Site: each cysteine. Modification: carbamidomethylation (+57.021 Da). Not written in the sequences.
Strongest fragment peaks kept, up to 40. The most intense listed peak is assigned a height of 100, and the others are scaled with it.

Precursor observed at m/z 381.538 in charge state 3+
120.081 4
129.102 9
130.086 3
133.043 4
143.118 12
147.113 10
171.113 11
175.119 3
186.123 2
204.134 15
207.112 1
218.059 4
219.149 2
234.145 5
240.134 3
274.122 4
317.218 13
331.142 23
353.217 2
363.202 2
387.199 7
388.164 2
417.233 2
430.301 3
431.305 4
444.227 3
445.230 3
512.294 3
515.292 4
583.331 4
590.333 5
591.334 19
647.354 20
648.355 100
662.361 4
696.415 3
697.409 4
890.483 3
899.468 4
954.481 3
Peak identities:
- y1 +R, 175.119
- y4 +SHL, 512.294
- y5 +A, 583.331
- y6 +I, 696.415
- b2 +AV, 171.113
- y8-H2O, 954.481
- a2, 143.118
Assignment: AVEM[Oxidation]IASHLR
Certainty: 90%
Mods: oxidation on M4
Monoisotopic mass: 1141.5914 Da
Bonds covered: 5 of 9
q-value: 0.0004

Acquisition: In terms of species, the sample is from Nicotiana benthamiana. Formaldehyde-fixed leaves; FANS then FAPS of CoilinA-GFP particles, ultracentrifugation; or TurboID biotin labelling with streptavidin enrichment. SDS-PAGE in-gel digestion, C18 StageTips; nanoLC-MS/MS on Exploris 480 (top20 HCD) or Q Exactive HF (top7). The sample: material: leaf nuclear fractions and isolated Cajal bodies; extract: fluorescence-activated sorted nuclei and particles, crosslink reversed; method: label-free, Orbitrap Exploris 480, top20 HCD; pooled peak list. The enzyme used for digestion was trypsin. Fragment m/z values are singly charged equivalents where a charge could be assigned, and as recorded otherwise.